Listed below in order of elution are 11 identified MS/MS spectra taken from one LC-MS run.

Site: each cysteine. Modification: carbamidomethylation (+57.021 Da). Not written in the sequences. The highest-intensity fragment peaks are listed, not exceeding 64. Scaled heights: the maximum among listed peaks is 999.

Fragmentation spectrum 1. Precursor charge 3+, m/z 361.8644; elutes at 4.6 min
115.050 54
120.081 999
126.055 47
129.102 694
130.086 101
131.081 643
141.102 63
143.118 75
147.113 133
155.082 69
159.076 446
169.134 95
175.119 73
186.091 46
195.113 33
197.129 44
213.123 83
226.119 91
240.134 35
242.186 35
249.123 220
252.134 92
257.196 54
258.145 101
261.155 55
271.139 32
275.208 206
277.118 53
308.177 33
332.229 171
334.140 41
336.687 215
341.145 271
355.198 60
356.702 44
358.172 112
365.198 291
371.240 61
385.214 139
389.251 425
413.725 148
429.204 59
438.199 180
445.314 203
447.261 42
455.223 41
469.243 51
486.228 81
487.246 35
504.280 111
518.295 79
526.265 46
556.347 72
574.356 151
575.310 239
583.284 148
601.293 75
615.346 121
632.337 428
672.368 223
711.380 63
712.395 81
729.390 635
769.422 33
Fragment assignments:
147.113 y1
389.251 y2
504.280 y3
575.310 y4
632.337 y5
729.390 y6
365.198 y6^2
413.725 y7^2
159.076 b2
258.145 b3
355.198 b4
469.243 b9^2
129.102 y1-H2O
130.086 y1-NH3
371.240 y2-H2O
487.246 y3-NH3
711.380 y6-H2O
240.134 b3-H2O
131.081 a2
226.119 internal PGA
252.134 internal PPG
341.145 internal PGAD
438.199 internal PPGAD
486.228 internal GADK[GG]
583.284 internal PGADK[GG]
Top candidate: SAVPPGADK[GG]K
Confidence: firm, 99%
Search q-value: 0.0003

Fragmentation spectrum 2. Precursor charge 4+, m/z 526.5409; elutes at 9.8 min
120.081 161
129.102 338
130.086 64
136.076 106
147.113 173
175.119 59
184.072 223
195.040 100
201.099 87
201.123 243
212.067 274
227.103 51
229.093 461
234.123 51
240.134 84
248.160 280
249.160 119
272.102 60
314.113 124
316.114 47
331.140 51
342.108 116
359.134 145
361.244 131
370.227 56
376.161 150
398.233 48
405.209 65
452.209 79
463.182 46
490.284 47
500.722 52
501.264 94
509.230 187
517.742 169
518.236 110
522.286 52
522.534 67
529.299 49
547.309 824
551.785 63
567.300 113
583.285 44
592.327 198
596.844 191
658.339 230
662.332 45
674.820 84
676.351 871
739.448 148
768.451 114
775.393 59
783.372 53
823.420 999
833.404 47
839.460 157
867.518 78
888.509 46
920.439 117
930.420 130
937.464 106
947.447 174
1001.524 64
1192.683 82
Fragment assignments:
175.119 y1
768.451 y5
867.518 y6
1192.683 y9
596.844 y9^2
398.233 y9^3
839.460 y13^2
592.327 y14^3
783.372 b7
240.134 b2-H2O
522.286 prec-NH3^4
522.534 prec-NH3^4 13C
Top candidate: KEAPPMEKPEVVK[GG]THLR
Confidence: good, 90%
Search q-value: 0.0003
Probable second peptide in the scan: NNFEGEITK [z=2] - y1 147.113, b2 229.093, y2 248.160, y3 361.244, b3 376.161, y4 490.284, y5 547.309, y6 676.351, y7 823.420, y8 937.464

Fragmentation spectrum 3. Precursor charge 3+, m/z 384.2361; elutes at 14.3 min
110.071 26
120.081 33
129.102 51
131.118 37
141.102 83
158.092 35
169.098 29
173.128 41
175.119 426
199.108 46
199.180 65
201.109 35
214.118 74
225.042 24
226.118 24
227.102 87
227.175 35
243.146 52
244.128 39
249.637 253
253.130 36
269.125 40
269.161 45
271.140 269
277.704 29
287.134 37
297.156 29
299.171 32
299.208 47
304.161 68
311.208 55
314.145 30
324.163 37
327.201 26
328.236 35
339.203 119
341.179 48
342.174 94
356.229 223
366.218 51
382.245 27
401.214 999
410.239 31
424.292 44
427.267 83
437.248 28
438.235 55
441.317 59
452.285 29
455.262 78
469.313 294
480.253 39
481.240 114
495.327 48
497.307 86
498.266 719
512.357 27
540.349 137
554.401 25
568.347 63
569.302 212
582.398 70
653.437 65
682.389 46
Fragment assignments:
175.119 y1
304.161 y2
401.214 y3
201.109 y3^2
498.266 y4
249.637 y4^2
569.302 y5
682.389 y6
356.229 b2
469.313 b3
582.398 b4
653.437 b5
158.092 y1-NH3
287.134 y2-NH3
480.253 y4-H2O
481.240 y4-NH3
339.203 b2-NH3
452.285 b3-NH3
328.236 a2
441.317 a3
554.401 a4
141.102 internal AP-CO
169.098 internal AP
199.108 internal PE-CO
199.180 internal II-CO
227.102 internal PE
227.175 internal II
540.349 internal K[GG]IIA
Top candidate: IK[GG]IIAPPER
Confidence: firm, 99%
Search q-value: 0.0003

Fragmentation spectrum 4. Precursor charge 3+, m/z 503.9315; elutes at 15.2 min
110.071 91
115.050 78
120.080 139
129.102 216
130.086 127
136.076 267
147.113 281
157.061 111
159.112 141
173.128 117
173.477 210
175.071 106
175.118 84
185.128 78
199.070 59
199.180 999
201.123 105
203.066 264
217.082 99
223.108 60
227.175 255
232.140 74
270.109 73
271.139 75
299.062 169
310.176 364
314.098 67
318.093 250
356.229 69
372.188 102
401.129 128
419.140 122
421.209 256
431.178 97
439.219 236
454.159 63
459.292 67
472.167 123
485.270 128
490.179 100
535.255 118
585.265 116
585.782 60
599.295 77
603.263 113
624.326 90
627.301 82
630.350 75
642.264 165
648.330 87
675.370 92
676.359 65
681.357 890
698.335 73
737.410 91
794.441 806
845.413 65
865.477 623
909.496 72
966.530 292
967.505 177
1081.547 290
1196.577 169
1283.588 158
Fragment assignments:
147.113 y1
310.176 y2
439.219 y3
681.357 y4
794.441 y5
865.477 y6
966.530 y7
1081.547 y8
1196.577 y9
227.175 b2
129.102 y1-H2O
130.086 y1-NH3
421.209 y3-H2O
627.301 b6-H2O
698.335 b7-H2O
199.180 a2
173.128 internal LS-CO
175.071 internal SD-CO
185.128 internal AL
199.070 internal DT-H2O
201.123 internal LS
203.066 internal SD
217.082 internal DT
318.093 internal SDD
356.229 internal LK[GG]
372.188 internal K[GG]E
419.140 internal SDDT
431.178 internal LSDD
485.270 internal LK[GG]E
535.255 internal K[GG]EY
648.330 internal LK[GG]EY
136.076 imm. Y
Top candidate: ILSDDTALK[GG]EYK
Confidence: firm, 99%
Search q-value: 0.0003

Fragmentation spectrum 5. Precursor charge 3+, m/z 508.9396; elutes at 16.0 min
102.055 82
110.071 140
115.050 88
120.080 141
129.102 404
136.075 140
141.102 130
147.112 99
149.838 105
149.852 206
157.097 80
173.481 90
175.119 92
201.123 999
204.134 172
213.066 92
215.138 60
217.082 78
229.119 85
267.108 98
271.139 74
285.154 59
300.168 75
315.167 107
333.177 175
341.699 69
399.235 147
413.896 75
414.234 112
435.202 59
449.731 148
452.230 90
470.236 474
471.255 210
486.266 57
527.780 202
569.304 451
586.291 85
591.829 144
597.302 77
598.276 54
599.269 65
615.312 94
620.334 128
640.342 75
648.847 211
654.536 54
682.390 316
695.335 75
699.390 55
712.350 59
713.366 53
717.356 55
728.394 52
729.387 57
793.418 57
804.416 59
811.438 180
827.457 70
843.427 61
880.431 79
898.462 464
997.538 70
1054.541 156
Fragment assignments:
147.112 y1
204.134 y2
333.177 y3
470.236 y4
569.304 y5
285.154 y5^2
682.390 y6
341.699 y6^2
811.438 y7
898.462 y8
449.731 y8^2
997.538 y9
1054.541 y10
527.780 y10^2
648.847 y11^2
229.119 b2
471.255 b3
843.427 b7
129.102 y1-H2O
315.167 y3-H2O
452.230 y4-H2O
793.418 y7-H2O
640.342 y11-NH3^2
201.123 a2
157.097 internal GV
217.082 internal SE
267.108 internal HE
300.168 internal K[GG]G
399.235 internal K[GG]GV
486.266 internal K[GG]GVS
102.055 imm. E
110.071 imm. H
Top candidate: DIK[GG]GVSEIVHEGK
Confidence: firm, 99%
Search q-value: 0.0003

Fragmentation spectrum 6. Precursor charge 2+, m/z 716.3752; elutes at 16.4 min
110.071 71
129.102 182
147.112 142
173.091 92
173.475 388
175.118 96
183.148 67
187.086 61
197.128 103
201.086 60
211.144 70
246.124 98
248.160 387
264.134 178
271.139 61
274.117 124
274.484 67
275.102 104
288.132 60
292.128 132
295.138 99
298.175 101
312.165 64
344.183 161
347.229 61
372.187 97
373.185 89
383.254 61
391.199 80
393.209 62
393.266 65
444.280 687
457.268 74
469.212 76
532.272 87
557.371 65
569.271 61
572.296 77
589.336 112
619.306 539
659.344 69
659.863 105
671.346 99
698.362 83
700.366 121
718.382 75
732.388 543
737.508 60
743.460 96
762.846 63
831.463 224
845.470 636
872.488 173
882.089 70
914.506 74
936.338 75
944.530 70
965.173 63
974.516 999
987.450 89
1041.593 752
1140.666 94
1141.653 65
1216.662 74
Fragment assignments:
175.118 y1
532.272 y4
619.306 y5
732.388 y6
845.470 y7
974.516 y8
1216.662 y9
700.366 b6
569.271 b5-H2O
Top candidate: GASK[GG]EILSEVER
Confidence: firm, 99%
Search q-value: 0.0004

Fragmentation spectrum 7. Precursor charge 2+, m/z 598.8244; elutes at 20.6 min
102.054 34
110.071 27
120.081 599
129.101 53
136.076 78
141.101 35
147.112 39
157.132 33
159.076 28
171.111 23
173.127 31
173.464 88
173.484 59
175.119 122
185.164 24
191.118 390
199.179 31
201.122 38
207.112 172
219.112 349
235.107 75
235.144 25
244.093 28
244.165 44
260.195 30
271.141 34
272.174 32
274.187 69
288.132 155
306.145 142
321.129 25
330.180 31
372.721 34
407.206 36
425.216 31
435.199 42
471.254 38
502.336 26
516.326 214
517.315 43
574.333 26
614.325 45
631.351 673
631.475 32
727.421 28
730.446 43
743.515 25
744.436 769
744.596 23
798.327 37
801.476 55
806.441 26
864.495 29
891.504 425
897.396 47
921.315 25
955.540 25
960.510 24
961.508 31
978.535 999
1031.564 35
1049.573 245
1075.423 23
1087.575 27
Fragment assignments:
175.119 y1
274.187 y2
516.326 y3
631.351 y4
744.436 y5
372.721 y5^2
891.504 y6
978.535 y7
1049.573 y8
219.112 b2
306.145 b3
614.325 y4-NH3
961.508 y7-NH3
1031.564 y8-H2O
288.132 b3-H2O
435.199 b4-H2O
191.118 a2
159.076 internal AS
207.112 internal SF-CO
235.107 internal SF
471.254 internal IDK[GG]
120.081 imm. F
Top candidate: FASFIDK[GG]VR
Confidence: firm, 99%
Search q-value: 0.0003

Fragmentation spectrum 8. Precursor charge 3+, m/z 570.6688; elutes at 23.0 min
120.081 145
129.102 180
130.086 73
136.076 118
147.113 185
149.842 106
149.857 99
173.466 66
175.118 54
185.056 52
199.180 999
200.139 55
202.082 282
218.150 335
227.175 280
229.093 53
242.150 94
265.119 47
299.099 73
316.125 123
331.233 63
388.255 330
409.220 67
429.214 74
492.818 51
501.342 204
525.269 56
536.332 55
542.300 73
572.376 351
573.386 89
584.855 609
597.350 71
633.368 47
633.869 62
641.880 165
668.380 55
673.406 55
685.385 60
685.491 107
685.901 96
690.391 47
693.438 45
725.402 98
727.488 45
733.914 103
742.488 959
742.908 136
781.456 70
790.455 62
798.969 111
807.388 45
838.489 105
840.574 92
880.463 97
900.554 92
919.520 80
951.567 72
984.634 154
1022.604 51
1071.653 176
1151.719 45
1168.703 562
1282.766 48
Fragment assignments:
147.113 y1
218.150 y2
331.233 y3
388.255 y4
501.342 y5
572.376 y6
742.488 y8
984.634 y9
492.818 y9^2
1071.653 y10
536.332 y10^2
1168.703 y11
584.855 y11^2
1282.766 y12
641.880 y12^2
798.969 y15^2
227.175 b2
542.300 b5
690.391 b13^2
129.102 y1-H2O
130.086 y1-NH3
200.139 y2-H2O
633.368 y12-NH3^2
733.914 y14-NH3^2
790.455 y15-NH3^2
525.269 b5-NH3
199.180 a2
202.082 internal SN
229.093 internal NN
242.150 internal GLA
316.125 internal SNN
429.214 internal LSNN
668.380 internal PSK[GG]GLA
633.869 y12-NH3^2 13C
Top candidate: ILSNNPSK[GG]GLALGIAK
Confidence: firm, 99%
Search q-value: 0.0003

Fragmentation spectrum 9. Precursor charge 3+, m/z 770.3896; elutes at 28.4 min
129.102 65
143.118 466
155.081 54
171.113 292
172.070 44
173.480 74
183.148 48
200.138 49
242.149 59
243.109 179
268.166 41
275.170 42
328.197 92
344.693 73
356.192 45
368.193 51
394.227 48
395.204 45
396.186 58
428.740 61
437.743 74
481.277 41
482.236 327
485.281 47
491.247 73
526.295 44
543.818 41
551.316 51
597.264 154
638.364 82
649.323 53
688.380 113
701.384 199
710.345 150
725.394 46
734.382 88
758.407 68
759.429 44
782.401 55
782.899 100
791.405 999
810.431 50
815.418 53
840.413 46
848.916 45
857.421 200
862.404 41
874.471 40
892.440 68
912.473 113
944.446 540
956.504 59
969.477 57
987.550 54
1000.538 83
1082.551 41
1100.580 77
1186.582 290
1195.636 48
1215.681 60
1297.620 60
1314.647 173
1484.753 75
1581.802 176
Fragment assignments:
395.204 y3
482.236 y4
597.264 y5
710.345 y6
857.421 y7
944.446 y8
1186.582 y9
1314.647 y10
1484.753 y12
1581.802 y13
791.405 y13^2
848.916 y14^2
892.440 y15^2
171.113 b2
242.149 b3
526.295 b6
1297.620 y10-NH3
649.323 y10-NH3^2
782.401 y13-H2O^2
782.899 y13-NH3^2
840.413 y14-NH3^2
396.186 b5-NH3
143.118 a2
155.081 internal PG
172.070 internal GN
243.109 internal AGN
268.166 internal PGL
356.192 internal AGNI
638.364 internal PGLQK[GG]
725.394 internal PGLQK[GG]S
Top candidate: AVAGNISDPGLQK[GG]SFLDSGYR
Confidence: firm, 99%
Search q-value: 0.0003

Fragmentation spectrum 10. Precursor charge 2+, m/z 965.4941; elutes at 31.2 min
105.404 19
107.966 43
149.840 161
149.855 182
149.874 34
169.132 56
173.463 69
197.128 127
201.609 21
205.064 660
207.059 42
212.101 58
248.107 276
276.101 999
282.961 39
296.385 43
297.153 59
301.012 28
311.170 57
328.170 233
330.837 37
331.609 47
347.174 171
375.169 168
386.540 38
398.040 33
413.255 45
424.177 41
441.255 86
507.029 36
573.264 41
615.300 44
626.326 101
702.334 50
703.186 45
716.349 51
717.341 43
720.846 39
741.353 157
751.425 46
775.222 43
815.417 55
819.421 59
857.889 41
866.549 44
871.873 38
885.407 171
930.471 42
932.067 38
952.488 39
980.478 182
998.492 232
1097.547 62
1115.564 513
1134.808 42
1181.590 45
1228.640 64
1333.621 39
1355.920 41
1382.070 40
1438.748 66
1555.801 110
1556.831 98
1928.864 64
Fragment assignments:
819.421 y7
1115.564 y10
1228.640 y11
1555.801 y14
205.064 b2
276.101 b3
375.169 b4
702.334 b7
815.417 b8
1097.547 y10-H2O
212.101 b3-CH4SO
311.170 b4-CH4SO
248.107 a3
347.174 a4
169.132 internal VP-CO
197.128 internal VP
297.153 internal PAQ
328.170 internal PVM
441.255 internal PVMI
573.264 internal QSK[GG]D
626.326 internal PAQSK[GG]
741.353 internal PAQSK[GG]D
Top candidate: M[Oxidation]GAVPVMIPAQSK[GG]DGSIV
Confidence: good, 90%
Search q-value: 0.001

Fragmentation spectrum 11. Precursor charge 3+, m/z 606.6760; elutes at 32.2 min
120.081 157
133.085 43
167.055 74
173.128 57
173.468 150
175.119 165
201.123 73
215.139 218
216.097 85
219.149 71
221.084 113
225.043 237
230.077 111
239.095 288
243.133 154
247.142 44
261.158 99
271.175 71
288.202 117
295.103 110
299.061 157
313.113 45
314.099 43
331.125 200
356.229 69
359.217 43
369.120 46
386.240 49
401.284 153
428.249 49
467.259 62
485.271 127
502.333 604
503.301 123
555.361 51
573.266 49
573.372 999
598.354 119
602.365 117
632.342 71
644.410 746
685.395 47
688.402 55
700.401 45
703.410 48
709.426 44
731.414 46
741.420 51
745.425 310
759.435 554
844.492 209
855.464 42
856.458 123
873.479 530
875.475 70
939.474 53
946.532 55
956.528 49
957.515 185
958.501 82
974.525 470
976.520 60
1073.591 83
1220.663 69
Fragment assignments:
175.119 y1
288.202 y2
401.284 y3
502.333 y4
573.372 y5
644.410 y6
759.435 y7
873.479 y8
974.525 y9
1073.591 y10
1220.663 y11
243.133 b2
485.271 b3
598.354 b4
745.425 b5
844.492 b6
271.175 y2-NH3
555.361 y5-H2O
741.420 y7-H2O
855.464 y8-H2O
856.458 y8-NH3
467.259 b3-H2O
215.139 a2
173.128 internal VT-CO
201.123 internal VT
216.097 internal TN
219.149 internal FV-CO
230.077 internal ND
247.142 internal FV
261.158 internal LF
313.113 internal TND-H2O
331.125 internal TND
356.229 internal K[GG]L
503.301 internal K[GG]LF
602.365 internal K[GG]LFV
632.342 internal EK[GG]LF
120.081 imm. F
Top candidate: LEK[GG]LFVTNDAATILR
Confidence: firm, 99%
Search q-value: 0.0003

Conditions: Organism(s): Mus musculus. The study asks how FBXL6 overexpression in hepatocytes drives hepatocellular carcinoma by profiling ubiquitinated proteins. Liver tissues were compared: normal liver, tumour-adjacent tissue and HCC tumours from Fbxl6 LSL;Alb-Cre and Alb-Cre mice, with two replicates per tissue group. The sample: material: liver tissue; health: hepatocellular carcinoma. The protease here was trypsin. Tandem mass spectra were obtained on Orbitrap Fusion by means of HCD fragmentation.